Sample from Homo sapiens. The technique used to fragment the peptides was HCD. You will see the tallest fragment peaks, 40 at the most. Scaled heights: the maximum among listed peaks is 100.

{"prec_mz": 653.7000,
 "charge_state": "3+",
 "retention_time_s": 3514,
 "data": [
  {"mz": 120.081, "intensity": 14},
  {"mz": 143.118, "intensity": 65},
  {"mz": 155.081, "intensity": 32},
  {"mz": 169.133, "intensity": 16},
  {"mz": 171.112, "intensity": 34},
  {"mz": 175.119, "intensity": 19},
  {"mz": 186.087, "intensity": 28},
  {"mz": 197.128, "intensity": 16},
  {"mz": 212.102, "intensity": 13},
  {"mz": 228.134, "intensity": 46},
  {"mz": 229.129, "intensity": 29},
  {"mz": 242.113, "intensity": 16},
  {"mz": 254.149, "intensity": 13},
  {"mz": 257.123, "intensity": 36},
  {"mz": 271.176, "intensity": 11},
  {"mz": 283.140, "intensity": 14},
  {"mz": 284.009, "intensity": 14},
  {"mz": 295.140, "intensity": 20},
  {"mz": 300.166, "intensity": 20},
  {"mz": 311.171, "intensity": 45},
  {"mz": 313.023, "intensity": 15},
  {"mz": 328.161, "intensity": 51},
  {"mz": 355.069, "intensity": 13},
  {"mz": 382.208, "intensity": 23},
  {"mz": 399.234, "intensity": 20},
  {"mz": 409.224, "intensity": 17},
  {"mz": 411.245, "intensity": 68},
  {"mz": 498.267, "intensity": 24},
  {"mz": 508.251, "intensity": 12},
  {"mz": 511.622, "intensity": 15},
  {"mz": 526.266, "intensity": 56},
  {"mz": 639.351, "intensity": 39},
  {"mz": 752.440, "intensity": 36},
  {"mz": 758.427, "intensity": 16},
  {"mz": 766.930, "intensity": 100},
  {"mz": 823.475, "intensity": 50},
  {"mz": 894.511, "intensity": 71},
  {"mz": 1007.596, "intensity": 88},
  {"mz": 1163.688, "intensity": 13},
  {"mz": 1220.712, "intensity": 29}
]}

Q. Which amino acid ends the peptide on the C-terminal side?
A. R = arginine.

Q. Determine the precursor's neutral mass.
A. 1958.078 Da = 3 × (m/z − 1.00728).

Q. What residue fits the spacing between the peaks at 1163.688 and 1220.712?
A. Peak-to-peak difference 57.024; matches glycine (G), residue mass 57.021.

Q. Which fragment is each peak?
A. y1 at 175.119 | y3 at 411.245 | y4 at 526.266 | y5 at 639.351 | y6 at 752.440 | y7 at 823.475 | y8 at 894.511 | y9 at 1007.596 | y11 at 1163.688 | y12 at 1220.712 | y16++ at 766.930 | b2 at 171.112 | b3 at 228.134 | a2 at 143.118 | int. PG at 155.081 | int. GAG at 186.087 | int. PGS at 242.113 | int. GAGA at 257.123 | int. GAPG at 283.140

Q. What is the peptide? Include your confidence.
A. AVGAGAPGSAGGVLAALLDHVR
Posterior probability: 90%
Other candidates: nothing close